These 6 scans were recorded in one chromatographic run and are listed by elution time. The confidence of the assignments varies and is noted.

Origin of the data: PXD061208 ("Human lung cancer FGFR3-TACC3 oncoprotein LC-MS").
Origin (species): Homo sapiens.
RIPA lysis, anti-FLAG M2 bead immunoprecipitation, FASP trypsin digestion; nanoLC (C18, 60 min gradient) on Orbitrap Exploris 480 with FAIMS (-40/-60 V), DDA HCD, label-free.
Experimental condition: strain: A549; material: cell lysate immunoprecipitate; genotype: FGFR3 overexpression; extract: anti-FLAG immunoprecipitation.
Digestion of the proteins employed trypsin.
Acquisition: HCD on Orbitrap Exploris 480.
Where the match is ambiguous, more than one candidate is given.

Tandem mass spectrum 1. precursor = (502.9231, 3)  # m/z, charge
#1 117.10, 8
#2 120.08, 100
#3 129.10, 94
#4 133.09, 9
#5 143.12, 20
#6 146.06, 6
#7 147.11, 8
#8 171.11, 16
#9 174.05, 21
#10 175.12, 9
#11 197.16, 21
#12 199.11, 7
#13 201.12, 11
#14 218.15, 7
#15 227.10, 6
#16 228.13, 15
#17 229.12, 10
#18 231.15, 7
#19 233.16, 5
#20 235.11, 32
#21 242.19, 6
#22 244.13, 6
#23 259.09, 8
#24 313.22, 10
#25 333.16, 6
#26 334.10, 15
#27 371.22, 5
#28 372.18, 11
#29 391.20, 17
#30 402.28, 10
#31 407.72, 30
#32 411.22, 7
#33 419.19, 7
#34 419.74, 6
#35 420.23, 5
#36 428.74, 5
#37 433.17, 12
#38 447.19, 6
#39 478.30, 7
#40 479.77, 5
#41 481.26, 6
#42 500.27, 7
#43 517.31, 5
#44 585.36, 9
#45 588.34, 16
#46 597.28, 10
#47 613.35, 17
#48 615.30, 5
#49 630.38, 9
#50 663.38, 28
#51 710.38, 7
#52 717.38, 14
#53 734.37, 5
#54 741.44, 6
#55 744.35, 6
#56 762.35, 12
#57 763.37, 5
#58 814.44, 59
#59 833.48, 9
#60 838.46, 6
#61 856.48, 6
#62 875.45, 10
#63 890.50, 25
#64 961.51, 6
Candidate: VW(diox)DLFPEADKVR
Confidence: probable, 85%
Share of listed intensity explained: 31%
Bonds covered: 8 of 11
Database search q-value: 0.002
What each peak is:
#1 117.10, 8 (none)
#2 120.08, 100 (Imm-F)
#3 129.10, 94 (none)
#4 133.09, 9 (none)
#5 143.12, 20 (none)
#6 146.06, 6 (none)
#7 147.11, 8 (none)
#8 171.11, 16 (none)
#9 174.05, 21 (none)
#10 175.12, 9 (y1)
#11 197.16, 21 (none)
#12 199.11, 7 (none)
#13 201.12, 11 (none)
#14 218.15, 7 (none)
#15 227.10, 6 (none)
#16 228.13, 15 (none)
#17 229.12, 10 (none)
#18 231.15, 7 (none)
#19 233.16, 5 (none)
#20 235.11, 32 (none)
#21 242.19, 6 (none)
#22 244.13, 6 (none)
#23 259.09, 8 (none)
#24 313.22, 10 (none)
#25 333.16, 6 (none)
#26 334.10, 15 (none)
#27 371.22, 5 (none)
#28 372.18, 11 (none)
#29 391.20, 17 (none)
#30 402.28, 10 (y3)
#31 407.72, 30 (y7^2+)
#32 411.22, 7 (none)
#33 419.19, 7 (none)
#34 419.74, 6 (none)
#35 420.23, 5 (none)
#36 428.74, 5 (none)
#37 433.17, 12 (b3)
#38 447.19, 6 (int. W(diox)DL)
#39 478.30, 7 (none)
#40 479.77, 5 (none)
#41 481.26, 6 (y8^2+)
#42 500.27, 7 (none)
#43 517.31, 5 (y4)
#44 585.36, 9 (none)
#45 588.34, 16 (y5)
#46 597.28, 10 (none)
#47 613.35, 17 (none)
#48 615.30, 5 (none)
#49 630.38, 9 (none)
#50 663.38, 28 (none)
#51 710.38, 7 (none)
#52 717.38, 14 (y6)
#53 734.37, 5 (none)
#54 741.44, 6 (none)
#55 744.35, 6 (none)
#56 762.35, 12 (none)
#57 763.37, 5 (none)
#58 814.44, 59 (y7)
#59 833.48, 9 (none)
#60 838.46, 6 (none)
#61 856.48, 6 (none)
#62 875.45, 10 (none)
#63 890.50, 25 (none)
#64 961.51, 6 (y8)

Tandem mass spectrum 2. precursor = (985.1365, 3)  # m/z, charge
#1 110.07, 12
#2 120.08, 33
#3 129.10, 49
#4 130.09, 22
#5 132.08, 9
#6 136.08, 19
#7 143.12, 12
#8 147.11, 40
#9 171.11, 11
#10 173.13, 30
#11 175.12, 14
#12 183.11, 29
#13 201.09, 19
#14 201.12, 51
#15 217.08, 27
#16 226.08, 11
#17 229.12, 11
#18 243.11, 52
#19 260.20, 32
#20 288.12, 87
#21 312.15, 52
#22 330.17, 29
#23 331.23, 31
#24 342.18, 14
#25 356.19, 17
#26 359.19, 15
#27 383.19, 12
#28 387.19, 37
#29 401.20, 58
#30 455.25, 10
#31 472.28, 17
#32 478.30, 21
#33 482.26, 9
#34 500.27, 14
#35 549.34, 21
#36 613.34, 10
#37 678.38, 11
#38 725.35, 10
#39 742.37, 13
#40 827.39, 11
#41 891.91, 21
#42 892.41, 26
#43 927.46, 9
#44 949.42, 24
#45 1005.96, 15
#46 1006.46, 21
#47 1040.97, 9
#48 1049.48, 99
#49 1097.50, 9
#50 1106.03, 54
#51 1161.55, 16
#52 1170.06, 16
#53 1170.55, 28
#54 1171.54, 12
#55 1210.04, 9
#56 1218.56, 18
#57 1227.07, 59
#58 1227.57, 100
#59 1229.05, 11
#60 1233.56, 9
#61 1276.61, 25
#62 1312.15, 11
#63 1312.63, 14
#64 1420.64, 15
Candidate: ISEAVNQISLDEC[+71.0371]MEQRQEEAFALK isolated at M+1
Confidence: probable, 90%
What each peak is:
#1 110.07, 12 (none)
#2 120.08, 33 (Imm-F)
#3 129.10, 49 (y1-18)
#4 130.09, 22 (y1-17)
#5 132.08, 9 (none)
#6 136.08, 19 (none)
#7 143.12, 12 (int. AV-28)
#8 147.11, 40 (y1)
#9 171.11, 11 (int. AV)
#10 173.13, 30 (a2)
#11 175.12, 14 (none)
#12 183.11, 29 (b2-18)
#13 201.09, 19 (int. EA)
#14 201.12, 51 (b2)
#15 217.08, 27 (int. SE)
#16 226.08, 11 (none)
#17 229.12, 11 (int. LD)
#18 243.11, 52 (int. NQ)
#19 260.20, 32 (y2)
#20 288.12, 87 (int. SEA)
#21 312.15, 52 (b3-18)
#22 330.17, 29 (b3)
#23 331.23, 31 (y3)
#24 342.18, 14 (int. VNQ)
#25 356.19, 17 (int. NQI)
#26 359.19, 15 (none)
#27 383.19, 12 (b4-18)
#28 387.19, 37 (int. SEAV)
#29 401.20, 58 (b4)
#30 455.25, 10 (none)
#31 472.28, 17 (a5)
#32 478.30, 21 (y4)
#33 482.26, 9 (b5-18)
#34 500.27, 14 (b5)
#35 549.34, 21 (y5)
#36 613.34, 10 (none)
#37 678.38, 11 (y6)
#38 725.35, 10 (b7-17)
#39 742.37, 13 (b7)
#40 827.39, 11 (y13^2+)
#41 891.91, 21 (y14^2+)
#42 892.41, 26 (y14^2+ 13C)
#43 927.46, 9 (none)
#44 949.42, 24 (y15^2+)
#45 1005.96, 15 (y16^2+)
#46 1006.46, 21 (y16^2+ 13C)
#47 1040.97, 9 (y17-17^2+)
#48 1049.48, 99 (y17^2+)
#49 1097.50, 9 (y18-17^2+)
#50 1106.03, 54 (y18^2+)
#51 1161.55, 16 (y19-17^2+)
#52 1170.06, 16 (y19^2+)
#53 1170.55, 28 (y19^2+ 13C)
#54 1171.54, 12 (none)
#55 1210.04, 9 (none)
#56 1218.56, 18 (y20-17^2+)
#57 1227.07, 59 (y20^2+)
#58 1227.57, 100 (y20^2+ 13C)
#59 1229.05, 11 (b21-18^2+)
#60 1233.56, 9 (none)
#61 1276.61, 25 (y21^2+)
#62 1312.15, 11 (none)
#63 1312.63, 14 (none)
#64 1420.64, 15 (none)

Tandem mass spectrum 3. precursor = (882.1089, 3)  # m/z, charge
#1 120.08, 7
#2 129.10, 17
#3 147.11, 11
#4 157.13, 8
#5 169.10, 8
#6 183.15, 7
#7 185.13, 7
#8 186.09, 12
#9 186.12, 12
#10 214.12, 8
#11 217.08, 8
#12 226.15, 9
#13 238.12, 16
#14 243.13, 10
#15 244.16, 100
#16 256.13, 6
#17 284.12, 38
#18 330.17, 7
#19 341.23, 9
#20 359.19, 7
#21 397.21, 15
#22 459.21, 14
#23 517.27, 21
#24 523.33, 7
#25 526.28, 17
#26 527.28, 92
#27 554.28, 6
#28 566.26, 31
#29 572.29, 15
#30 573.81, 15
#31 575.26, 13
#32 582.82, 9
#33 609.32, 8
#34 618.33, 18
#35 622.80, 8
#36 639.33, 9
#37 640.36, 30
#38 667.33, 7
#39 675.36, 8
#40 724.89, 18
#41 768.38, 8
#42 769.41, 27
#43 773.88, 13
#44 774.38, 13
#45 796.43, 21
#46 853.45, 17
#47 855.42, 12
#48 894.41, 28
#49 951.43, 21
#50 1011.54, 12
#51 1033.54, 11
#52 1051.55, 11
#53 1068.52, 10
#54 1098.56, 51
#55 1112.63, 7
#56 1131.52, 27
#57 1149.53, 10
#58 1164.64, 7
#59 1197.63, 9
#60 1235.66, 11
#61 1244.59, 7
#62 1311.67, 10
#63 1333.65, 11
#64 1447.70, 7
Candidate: IARLS(ph)SGEGPTLANVSELELPADPK
Confidence: uncertain, 60%
Alternative assignments: IARLSS(ph)GEGPTLANVSELELPADPK (outside chance, 35%)
What each peak is under the best match:
#1 120.08, 7 (none)
#2 129.10, 17 (y1-18)
#3 147.11, 11 (y1)
#4 157.13, 8 (a2)
#5 169.10, 8 (int. PA)
#6 183.15, 7 (none)
#7 185.13, 7 (b2)
#8 186.09, 12 (int. AN)
#9 186.12, 12 (int. NV-28)
#10 214.12, 8 (int. NV)
#11 217.08, 8 (int. SE)
#12 226.15, 9 (y2-18)
#13 238.12, 16 (int. GPT-18)
#14 243.13, 10 (int. EL)
#15 244.16, 100 (y2)
#16 256.13, 6 (int. GPT)
#17 284.12, 38 (int. EGP)
#18 330.17, 7 (int. SEL)
#19 341.23, 9 (b3)
#20 359.19, 7 (y3)
#21 397.21, 15 (int. LPAD)
#22 459.21, 14 (int. SELE)
#23 517.27, 21 (none)
#24 523.33, 7 (b5-98)
#25 526.28, 17 (b11-98^2+)
#26 527.28, 92 (y5)
#27 554.28, 6 (none)
#28 566.26, 31 (b11-18^2+)
#29 572.29, 15 (none)
#30 573.81, 15 (none)
#31 575.26, 13 (b11^2+)
#32 582.82, 9 (b12-98^2+)
#33 609.32, 8 (none)
#34 618.33, 18 (b13-98^2+)
#35 622.80, 8 (b12-18^2+)
#36 639.33, 9 (none)
#37 640.36, 30 (y6)
#38 667.33, 7 (b13^2+)
#39 675.36, 8 (b14-98^2+)
#40 724.89, 18 (b15-98^2+)
#41 768.38, 8 (none)
#42 769.41, 27 (y7)
#43 773.88, 13 (b15^2+)
#44 774.38, 13 (b15^2+ 13C)
#45 796.43, 21 (b8-98)
#46 853.45, 17 (b9-98)
#47 855.42, 12 (none)
#48 894.41, 28 (b8)
#49 951.43, 21 (b9)
#50 1011.54, 12 (y9)
#51 1033.54, 11 (none)
#52 1051.55, 11 (b11-98)
#53 1068.52, 10 (none)
#54 1098.56, 51 (y10)
#55 1112.63, 7 (none)
#56 1131.52, 27 (b11-18)
#57 1149.53, 10 (b11)
#58 1164.64, 7 (b12-98)
#59 1197.63, 9 (y11)
#60 1235.66, 11 (b13-98)
#61 1244.59, 7 (b12-18)
#62 1311.67, 10 (y12)
#63 1333.65, 11 (b13)
#64 1447.70, 7 (b14)

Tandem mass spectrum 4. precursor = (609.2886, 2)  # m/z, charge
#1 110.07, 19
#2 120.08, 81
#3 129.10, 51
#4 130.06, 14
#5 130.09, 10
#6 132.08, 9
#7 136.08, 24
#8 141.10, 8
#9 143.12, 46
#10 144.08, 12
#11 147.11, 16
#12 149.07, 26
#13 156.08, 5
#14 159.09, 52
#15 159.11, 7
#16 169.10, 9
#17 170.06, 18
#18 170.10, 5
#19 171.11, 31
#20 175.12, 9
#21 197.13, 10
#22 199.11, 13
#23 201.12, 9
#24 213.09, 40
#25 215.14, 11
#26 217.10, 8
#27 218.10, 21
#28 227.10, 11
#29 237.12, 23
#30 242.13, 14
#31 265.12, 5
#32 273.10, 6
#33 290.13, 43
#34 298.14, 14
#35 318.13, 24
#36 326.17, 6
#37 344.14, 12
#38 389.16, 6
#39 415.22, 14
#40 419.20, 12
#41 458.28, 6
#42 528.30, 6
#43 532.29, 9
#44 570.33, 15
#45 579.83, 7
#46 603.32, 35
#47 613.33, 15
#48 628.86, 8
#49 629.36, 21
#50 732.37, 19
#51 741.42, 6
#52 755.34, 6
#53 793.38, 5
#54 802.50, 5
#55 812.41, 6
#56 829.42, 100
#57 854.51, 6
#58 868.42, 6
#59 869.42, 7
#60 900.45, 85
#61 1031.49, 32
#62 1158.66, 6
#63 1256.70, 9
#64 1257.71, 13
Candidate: WMAPEALFD(-h2o)R
Confidence: probable, 90%
Share of listed intensity explained: 48%
Bonds covered: 8 of 9
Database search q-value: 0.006
What each peak is:
#1 110.07, 19 (none)
#2 120.08, 81 (Imm-F)
#3 129.10, 51 (none)
#4 130.06, 14 (none)
#5 130.09, 10 (none)
#6 132.08, 9 (none)
#7 136.08, 24 (none)
#8 141.10, 8 (int. AP-28)
#9 143.12, 46 (none)
#10 144.08, 12 (none)
#11 147.11, 16 (none)
#12 149.07, 26 (none)
#13 156.08, 5 (none)
#14 159.09, 52 (Imm-W)
#15 159.11, 7 (none)
#16 169.10, 9 (int. AP)
#17 170.06, 18 (none)
#18 170.10, 5 (none)
#19 171.11, 31 (none)
#20 175.12, 9 (y1)
#21 197.13, 10 (none)
#22 199.11, 13 (int. PE-28)
#23 201.12, 9 (none)
#24 213.09, 40 (none)
#25 215.14, 11 (none)
#26 217.10, 8 (none)
#27 218.10, 21 (none)
#28 227.10, 11 (int. PE)
#29 237.12, 23 (none)
#30 242.13, 14 (none)
#31 265.12, 5 (none)
#32 273.10, 6 (none)
#33 290.13, 43 (a2)
#34 298.14, 14 (int. APE)
#35 318.13, 24 (b2)
#36 326.17, 6 (none)
#37 344.14, 12 (none)
#38 389.16, 6 (b3)
#39 415.22, 14 (y7^2+)
#40 419.20, 12 (y3)
#41 458.28, 6 (none)
#42 528.30, 6 (none)
#43 532.29, 9 (y4)
#44 570.33, 15 (none)
#45 579.83, 7 (none)
#46 603.32, 35 (y5)
#47 613.33, 15 (none)
#48 628.86, 8 (none)
#49 629.36, 21 (none)
#50 732.37, 19 (y6)
#51 741.42, 6 (none)
#52 755.34, 6 (none)
#53 793.38, 5 (none)
#54 802.50, 5 (none)
#55 812.41, 6 (none)
#56 829.42, 100 (y7)
#57 854.51, 6 (none)
#58 868.42, 6 (none)
#59 869.42, 7 (none)
#60 900.45, 85 (y8)
#61 1031.49, 32 (y9)
#62 1158.66, 6 (none)
#63 1256.70, 9 (none)
#64 1257.71, 13 (none)

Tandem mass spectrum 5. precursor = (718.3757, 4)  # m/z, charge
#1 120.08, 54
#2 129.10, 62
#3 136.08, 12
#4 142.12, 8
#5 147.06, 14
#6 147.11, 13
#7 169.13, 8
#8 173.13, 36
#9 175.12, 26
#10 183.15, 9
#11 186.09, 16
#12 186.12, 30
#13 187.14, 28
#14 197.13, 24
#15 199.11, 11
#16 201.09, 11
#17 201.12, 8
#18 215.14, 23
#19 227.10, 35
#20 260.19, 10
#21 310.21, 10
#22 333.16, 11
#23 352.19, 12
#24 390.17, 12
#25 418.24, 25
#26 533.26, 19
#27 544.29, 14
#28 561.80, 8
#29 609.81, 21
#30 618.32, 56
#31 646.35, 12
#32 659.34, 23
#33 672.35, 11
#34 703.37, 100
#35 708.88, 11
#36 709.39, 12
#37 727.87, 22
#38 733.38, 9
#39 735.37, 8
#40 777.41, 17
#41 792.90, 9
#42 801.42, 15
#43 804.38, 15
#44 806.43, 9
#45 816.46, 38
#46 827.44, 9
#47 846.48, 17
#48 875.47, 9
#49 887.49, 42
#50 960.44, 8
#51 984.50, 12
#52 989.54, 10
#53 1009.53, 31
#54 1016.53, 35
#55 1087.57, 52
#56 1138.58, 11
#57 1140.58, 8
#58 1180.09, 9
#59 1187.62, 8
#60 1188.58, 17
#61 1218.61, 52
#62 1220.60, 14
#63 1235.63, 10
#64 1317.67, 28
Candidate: LTLGKPLGE[-18.0106]GC[+71.0371]FGQVVMAEAIGIDKDR
Confidence: outside chance, 15%
Alternative assignments: LT[-18.0106]LGKPLGEGC[+71.0371]FGQVVMAEAIGIDKDR (outside chance, 10%)
What each peak is under the best match:
#1 120.08, 54 (Imm-F)
#2 129.10, 62 (none)
#3 136.08, 12 (none)
#4 142.12, 8 (none)
#5 147.06, 14 (none)
#6 147.11, 13 (none)
#7 169.13, 8 (none)
#8 173.13, 36 (none)
#9 175.12, 26 (y1)
#10 183.15, 9 (none)
#11 186.09, 16 (int. GQ)
#12 186.12, 30 (int. GK)
#13 187.14, 28 (a2)
#14 197.13, 24 (b2-18)
#15 199.11, 11 (none)
#16 201.09, 11 (int. AE)
#17 201.12, 8 (none)
#18 215.14, 23 (b2)
#19 227.10, 35 (none)
#20 260.19, 10 (none)
#21 310.21, 10 (b3-18)
#22 333.16, 11 (int. FGQ)
#23 352.19, 12 (y6^2+)
#24 390.17, 12 (none)
#25 418.24, 25 (y3)
#26 533.26, 19 (y4)
#27 544.29, 14 (y10^2+)
#28 561.80, 8 (b11^2+)
#29 609.81, 21 (y11^2+)
#30 618.32, 56 (none)
#31 646.35, 12 (y5)
#32 659.34, 23 (y12^2+)
#33 672.35, 11 (none)
#34 703.37, 100 (y6)
#35 708.88, 11 (y13^2+)
#36 709.39, 12 (y13^2+ 13C)
#37 727.87, 22 (b14^2+)
#38 733.38, 9 (none)
#39 735.37, 8 (none)
#40 777.41, 17 (b15^2+)
#41 792.90, 9 (y15-17^2+)
#42 801.42, 15 (y15^2+)
#43 804.38, 15 (none)
#44 806.43, 9 (none)
#45 816.46, 38 (y7)
#46 827.44, 9 (none)
#47 846.48, 17 (none)
#48 875.47, 9 (none)
#49 887.49, 42 (y8)
#50 960.44, 8 (none)
#51 984.50, 12 (none)
#52 989.54, 10 (none)
#53 1009.53, 31 (none)
#54 1016.53, 35 (y9)
#55 1087.57, 52 (y10)
#56 1138.58, 11 (none)
#57 1140.58, 8 (none)
#58 1180.09, 9 (none)
#59 1187.62, 8 (none)
#60 1188.58, 17 (none)
#61 1218.61, 52 (y11)
#62 1220.60, 14 (none)
#63 1235.63, 10 (none)
#64 1317.67, 28 (y12)

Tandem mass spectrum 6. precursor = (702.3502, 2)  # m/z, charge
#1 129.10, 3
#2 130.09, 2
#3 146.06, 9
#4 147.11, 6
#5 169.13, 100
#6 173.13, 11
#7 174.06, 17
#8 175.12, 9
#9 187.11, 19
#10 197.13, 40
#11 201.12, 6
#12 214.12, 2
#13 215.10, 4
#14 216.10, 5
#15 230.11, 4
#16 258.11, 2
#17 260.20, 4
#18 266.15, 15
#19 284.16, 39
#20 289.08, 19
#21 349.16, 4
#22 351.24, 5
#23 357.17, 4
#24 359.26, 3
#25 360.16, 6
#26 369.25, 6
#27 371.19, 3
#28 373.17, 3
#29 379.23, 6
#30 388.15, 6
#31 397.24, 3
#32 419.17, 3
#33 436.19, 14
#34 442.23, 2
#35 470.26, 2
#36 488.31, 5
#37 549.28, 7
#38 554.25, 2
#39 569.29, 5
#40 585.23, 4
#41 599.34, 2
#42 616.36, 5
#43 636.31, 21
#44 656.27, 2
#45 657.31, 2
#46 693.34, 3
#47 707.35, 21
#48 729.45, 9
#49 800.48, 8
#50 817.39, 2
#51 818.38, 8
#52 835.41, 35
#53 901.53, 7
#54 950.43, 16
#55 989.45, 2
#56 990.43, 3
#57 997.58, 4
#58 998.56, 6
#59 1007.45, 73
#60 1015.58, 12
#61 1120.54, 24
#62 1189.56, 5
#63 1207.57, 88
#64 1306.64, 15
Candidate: PVSLGDQASISC[+71.0371]R
Confidence: probable, 90%
What each peak is:
#1 129.10, 3 (none)
#2 130.09, 2 (none)
#3 146.06, 9 (none)
#4 147.11, 6 (none)
#5 169.13, 100 (a2)
#6 173.13, 11 (int. SL-28)
#7 174.06, 17 (none)
#8 175.12, 9 (y1)
#9 187.11, 19 (int. VS)
#10 197.13, 40 (b2)
#11 201.12, 6 (int. SL)
#12 214.12, 2 (none)
#13 215.10, 4 (none)
#14 216.10, 5 (none)
#15 230.11, 4 (none)
#16 258.11, 2 (none)
#17 260.20, 4 (none)
#18 266.15, 15 (b3-18)
#19 284.16, 39 (b3)
#20 289.08, 19 (none)
#21 349.16, 4 (y2)
#22 351.24, 5 (none)
#23 357.17, 4 (none)
#24 359.26, 3 (none)
#25 360.16, 6 (none)
#26 369.25, 6 (a4)
#27 371.19, 3 (none)
#28 373.17, 3 (int. SLGD)
#29 379.23, 6 (b4-18)
#30 388.15, 6 (none)
#31 397.24, 3 (b4)
#32 419.17, 3 (y3-17)
#33 436.19, 14 (y3)
#34 442.23, 2 (none)
#35 470.26, 2 (none)
#36 488.31, 5 (none)
#37 549.28, 7 (y4)
#38 554.25, 2 (none)
#39 569.29, 5 (b6)
#40 585.23, 4 (none)
#41 599.34, 2 (none)
#42 616.36, 5 (none)
#43 636.31, 21 (y5)
#44 656.27, 2 (none)
#45 657.31, 2 (none)
#46 693.34, 3 (p-18^2+)
#47 707.35, 21 (y6)
#48 729.45, 9 (none)
#49 800.48, 8 (none)
#50 817.39, 2 (y7-18)
#51 818.38, 8 (y7-17)
#52 835.41, 35 (y7)
#53 901.53, 7 (none)
#54 950.43, 16 (y8)
#55 989.45, 2 (none)
#56 990.43, 3 (y9-17)
#57 997.58, 4 (none)
#58 998.56, 6 (none)
#59 1007.45, 73 (y9)
#60 1015.58, 12 (none)
#61 1120.54, 24 (y10)
#62 1189.56, 5 (y11-18)
#63 1207.57, 88 (y11)
#64 1306.64, 15 (y12)